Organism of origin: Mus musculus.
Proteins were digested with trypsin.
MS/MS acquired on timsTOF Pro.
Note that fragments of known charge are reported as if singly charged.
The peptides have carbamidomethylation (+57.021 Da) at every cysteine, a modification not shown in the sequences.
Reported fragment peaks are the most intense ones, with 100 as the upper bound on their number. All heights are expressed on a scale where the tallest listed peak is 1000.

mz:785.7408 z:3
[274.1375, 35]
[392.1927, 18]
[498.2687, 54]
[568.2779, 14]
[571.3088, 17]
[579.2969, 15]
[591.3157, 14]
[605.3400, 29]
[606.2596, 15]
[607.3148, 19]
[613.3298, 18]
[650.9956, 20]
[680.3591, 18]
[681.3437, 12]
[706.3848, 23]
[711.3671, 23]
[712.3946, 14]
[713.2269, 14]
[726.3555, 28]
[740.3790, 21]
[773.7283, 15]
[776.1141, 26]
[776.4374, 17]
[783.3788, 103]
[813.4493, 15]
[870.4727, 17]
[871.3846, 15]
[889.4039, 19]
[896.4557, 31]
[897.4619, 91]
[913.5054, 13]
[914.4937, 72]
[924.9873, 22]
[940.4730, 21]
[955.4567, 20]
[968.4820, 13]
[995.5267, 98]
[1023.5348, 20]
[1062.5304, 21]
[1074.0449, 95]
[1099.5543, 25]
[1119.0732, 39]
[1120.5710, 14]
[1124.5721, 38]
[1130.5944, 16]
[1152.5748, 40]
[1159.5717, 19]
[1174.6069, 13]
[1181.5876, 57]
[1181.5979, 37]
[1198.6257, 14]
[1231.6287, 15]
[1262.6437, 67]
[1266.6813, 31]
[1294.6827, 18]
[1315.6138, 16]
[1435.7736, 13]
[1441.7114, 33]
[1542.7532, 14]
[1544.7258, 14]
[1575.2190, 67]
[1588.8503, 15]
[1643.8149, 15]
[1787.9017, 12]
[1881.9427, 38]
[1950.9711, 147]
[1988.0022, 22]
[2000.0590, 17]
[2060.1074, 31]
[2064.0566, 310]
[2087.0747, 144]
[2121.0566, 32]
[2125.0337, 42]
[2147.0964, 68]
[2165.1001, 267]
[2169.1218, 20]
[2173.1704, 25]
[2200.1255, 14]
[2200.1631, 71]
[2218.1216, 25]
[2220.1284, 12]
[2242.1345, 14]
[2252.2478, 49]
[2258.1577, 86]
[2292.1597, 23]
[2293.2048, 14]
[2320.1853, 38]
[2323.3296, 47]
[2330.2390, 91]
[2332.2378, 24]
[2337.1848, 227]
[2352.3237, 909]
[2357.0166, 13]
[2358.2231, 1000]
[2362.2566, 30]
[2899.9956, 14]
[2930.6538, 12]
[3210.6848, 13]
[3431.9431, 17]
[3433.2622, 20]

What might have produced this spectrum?
VIHDNFGIVEGLM[+15.9949]TTVHAITAT
Chance of being right: 99%

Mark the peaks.
- y3-18, 274.1375
- b7^2, 392.1927
- b9^2, 498.2687
- y12-18^2, 607.3148
- y6, 613.3298
- y7, 712.3946
- b6, 726.3555
- b7, 783.3788
- y8, 813.4493
- b8, 896.4557
- y9, 914.4937
- b17^2, 940.4730
- b9, 995.5267
- b19-18^2, 1023.5348
- b20-18^2, 1074.0449
- b10, 1124.5721
- y11, 1174.6069
- b11, 1181.5979
- y12, 1231.6287
- a12, 1266.6813
- b12, 1294.6827
- b13, 1441.7114
- b14, 1542.7532
- b15, 1643.8149
- b18, 1950.9711
- b19-64, 2000.0590
- b19, 2064.0566
- y20-18, 2125.0337
- b20-18, 2147.0964
- b20, 2165.1001
- b21-18, 2218.1216

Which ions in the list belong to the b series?
b6, b7, b8, b9, b10, b11, b12, b13, b14, b15, b17, b18, b19 and b20.

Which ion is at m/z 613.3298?
At m/z 613.3298 the ion is y6, which denotes the last 6 residues (HAITAT), charge 1+.

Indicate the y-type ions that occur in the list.
y6, y7, y8, y9, y11 and y12.

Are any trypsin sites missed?
None were missed.